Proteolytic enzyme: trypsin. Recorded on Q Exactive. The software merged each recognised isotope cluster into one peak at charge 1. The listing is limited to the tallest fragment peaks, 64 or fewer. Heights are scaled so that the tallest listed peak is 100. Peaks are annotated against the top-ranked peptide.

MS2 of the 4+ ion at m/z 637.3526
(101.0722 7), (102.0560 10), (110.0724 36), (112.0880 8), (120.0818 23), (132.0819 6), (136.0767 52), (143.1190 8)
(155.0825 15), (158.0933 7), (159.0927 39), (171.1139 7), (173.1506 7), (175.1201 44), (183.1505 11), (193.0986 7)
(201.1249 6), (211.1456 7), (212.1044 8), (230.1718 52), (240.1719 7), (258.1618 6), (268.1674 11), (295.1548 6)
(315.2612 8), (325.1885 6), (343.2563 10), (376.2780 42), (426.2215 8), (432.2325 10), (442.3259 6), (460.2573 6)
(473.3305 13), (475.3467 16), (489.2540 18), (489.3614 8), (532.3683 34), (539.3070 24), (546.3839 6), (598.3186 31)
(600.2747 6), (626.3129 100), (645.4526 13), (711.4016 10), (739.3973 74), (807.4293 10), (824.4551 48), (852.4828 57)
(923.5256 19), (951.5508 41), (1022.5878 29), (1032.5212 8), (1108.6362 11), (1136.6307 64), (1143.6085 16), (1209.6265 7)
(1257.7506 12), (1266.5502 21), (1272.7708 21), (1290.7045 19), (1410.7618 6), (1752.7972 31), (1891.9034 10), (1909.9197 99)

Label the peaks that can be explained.
175.12 y1 +R, 426.22 y3 +NH, 539.31 y4 +L, 824.46 y6 +WV, 923.53 y7 +V, 1143.61 y9 +GY, 1410.76 y12 +PGL, 432.23 b2 +[TMT6plex]-SD, 489.25 b3 +G, 626.31 b4 +H, 739.40 b5 +L, 852.48 b6 +L, 951.55 b7 +V, 1022.59 b8 +A, 1136.63 b9 +N, 1290.70 b11 +PG, 158.09 y1-17, 295.15 y2-17, 807.43 y6-17, 598.32 a4, 711.40 a5, 1108.64 a9, 143.12 int VA-28, 155.08 int PG, 171.11 int VA, 212.10 int NP, 268.17 int PGL, 325.19 int PGLG, 110.07 Imm-H, 112.09 Imm-R-17, 136.08 Imm-Y, 159.09 Imm-W, 230.17 whole tag

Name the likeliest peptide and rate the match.
[TMT6plex]-SDGHLLVANPGLGYVWVLNHR
Assignment confidence: 99%

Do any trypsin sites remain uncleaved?
No missed cleavages.

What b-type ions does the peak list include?
b2, b3, b4, b5, b6, b7, b8, b9 and b11.

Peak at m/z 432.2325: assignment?
m/z 432.2325 is assigned as b2, that is, the first 2 residues (SD), charge 1+.

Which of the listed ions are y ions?
y1, y3, y4, y6, y7, y9 and y12.